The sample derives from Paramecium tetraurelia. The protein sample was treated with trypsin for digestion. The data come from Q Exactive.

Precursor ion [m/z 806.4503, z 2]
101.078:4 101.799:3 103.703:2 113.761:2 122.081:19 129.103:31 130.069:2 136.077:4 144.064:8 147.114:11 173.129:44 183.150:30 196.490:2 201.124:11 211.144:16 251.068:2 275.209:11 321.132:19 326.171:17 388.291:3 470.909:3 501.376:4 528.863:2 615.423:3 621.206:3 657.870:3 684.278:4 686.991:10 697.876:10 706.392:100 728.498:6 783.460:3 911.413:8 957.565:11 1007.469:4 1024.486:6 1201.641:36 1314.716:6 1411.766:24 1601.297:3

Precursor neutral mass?
1610.886 Da, from (m/z − 1.00728) × 2.

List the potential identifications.
TVPLDENDINLLKK [very high]

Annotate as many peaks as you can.
147.114 y1; 275.209 y2; 388.291 y3; 501.376 y4; 615.423 y5; 728.498 y6; 957.565 y8; 1201.641 y10; 1314.716 y11; 657.870 y11++; 1411.766 y12; 706.392 y12++; 201.124 b2; 129.103 y1-H2O; 697.876 y12-NH3++; 173.129 a2; 183.150 PL-CO internal; 211.144 PL internal; 326.171 PLD internal; 684.278 PLDEND internal

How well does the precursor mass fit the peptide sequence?
Theoretical m/z = 806.4512, thus error = -1.2 ppm.

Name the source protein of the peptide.
AAA+ ATPase domain-containing protein (GSPATT00012855001, A0D2T0), residues 33 to 46; it is shared, with other genes numbering 1.

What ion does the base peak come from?
The signal at m/z 706.392 is annotated y12++: the last 12 residues (PLDENDINLLKK), charge 2+.

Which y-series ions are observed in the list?
y1, y2, y3, y4, y5, y6, y8, y10, y11 and y12.